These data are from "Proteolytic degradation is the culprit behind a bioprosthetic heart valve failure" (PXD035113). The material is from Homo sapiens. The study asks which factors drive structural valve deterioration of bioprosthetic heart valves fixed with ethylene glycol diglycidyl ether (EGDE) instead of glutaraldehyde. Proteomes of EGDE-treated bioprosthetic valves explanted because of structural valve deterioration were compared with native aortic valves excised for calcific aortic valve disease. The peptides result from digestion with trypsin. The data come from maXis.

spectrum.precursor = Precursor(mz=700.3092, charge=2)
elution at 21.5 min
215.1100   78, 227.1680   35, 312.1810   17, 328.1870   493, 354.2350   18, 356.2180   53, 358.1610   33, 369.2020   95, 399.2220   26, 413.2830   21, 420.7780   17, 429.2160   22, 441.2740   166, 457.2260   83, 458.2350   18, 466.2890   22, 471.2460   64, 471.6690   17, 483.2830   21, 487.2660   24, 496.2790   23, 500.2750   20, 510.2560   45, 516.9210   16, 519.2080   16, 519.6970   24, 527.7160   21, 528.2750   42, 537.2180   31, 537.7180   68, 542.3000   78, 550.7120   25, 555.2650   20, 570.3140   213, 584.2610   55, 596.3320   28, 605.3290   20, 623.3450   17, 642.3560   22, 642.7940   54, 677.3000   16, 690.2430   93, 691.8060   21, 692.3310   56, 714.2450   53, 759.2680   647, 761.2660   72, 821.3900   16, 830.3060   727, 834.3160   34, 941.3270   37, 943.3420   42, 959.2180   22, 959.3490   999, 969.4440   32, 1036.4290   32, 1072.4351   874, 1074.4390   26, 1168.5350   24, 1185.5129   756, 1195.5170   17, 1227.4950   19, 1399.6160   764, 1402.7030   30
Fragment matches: none
Best candidate: unidentified
Measured neutral mass: 1398.604 Da